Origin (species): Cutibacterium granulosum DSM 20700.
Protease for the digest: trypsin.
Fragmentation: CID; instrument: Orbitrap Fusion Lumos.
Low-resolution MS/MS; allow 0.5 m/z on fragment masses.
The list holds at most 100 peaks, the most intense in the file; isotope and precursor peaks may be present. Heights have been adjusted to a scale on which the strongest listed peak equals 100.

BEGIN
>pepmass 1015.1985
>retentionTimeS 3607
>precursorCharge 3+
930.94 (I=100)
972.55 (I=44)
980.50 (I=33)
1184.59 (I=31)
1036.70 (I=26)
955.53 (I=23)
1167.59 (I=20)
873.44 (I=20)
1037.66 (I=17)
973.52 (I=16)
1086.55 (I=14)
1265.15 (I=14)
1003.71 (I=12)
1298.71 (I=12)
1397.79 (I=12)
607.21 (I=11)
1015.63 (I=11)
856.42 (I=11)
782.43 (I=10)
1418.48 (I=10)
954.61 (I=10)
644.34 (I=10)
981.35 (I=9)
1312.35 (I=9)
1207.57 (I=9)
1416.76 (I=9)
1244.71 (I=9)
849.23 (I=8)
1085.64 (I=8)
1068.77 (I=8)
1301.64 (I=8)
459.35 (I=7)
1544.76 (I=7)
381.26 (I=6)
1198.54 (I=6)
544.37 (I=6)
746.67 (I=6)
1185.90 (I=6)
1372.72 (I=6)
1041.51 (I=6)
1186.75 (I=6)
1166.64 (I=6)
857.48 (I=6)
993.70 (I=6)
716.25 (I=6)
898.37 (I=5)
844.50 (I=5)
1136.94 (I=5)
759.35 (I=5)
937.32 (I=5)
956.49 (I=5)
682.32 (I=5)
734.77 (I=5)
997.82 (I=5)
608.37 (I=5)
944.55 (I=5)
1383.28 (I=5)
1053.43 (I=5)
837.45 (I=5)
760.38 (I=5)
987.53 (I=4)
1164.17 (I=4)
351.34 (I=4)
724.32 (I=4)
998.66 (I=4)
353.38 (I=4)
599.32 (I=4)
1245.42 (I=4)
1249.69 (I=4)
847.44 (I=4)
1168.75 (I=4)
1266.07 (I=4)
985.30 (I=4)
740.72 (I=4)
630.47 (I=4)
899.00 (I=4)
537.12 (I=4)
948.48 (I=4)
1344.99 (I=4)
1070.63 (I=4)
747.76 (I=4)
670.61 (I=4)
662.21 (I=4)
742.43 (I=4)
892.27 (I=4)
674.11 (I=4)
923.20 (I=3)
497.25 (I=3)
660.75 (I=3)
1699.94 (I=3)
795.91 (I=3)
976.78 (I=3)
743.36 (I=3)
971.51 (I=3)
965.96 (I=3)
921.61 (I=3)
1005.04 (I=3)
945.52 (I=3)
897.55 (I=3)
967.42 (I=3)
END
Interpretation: LVSGSADENVLVPTAVGAARPTAFIPESM[+15.9949]K, 99%
Precursor error: +1.3 ppm
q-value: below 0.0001
Species: Cutibacterium granulosum
Ions assigned: 381.26 y3; 497.25 b6-18; 607.21 y5; 608.37 y5 isotope; 630.47 b7; 759.35 b8; 795.91 y15^2; 856.42 b9-17; 857.48 b9-17 isotope; 873.44 b9; 930.94 y18^2; 954.61 b20^2; 955.53 b10-17; 956.49 b10-17 isotope; 972.55 b10; 973.52 b10 isotope; 980.50 y19^2; 1036.70 y20^2; 1085.64 b11; 1086.55 y21^2; 1166.64 b12-18; 1167.59 b12-17; 1168.75 b12-17 isotope; 1184.59 b12; 1207.57 y23^2; 1265.15 y24^2; 1372.72 y27^2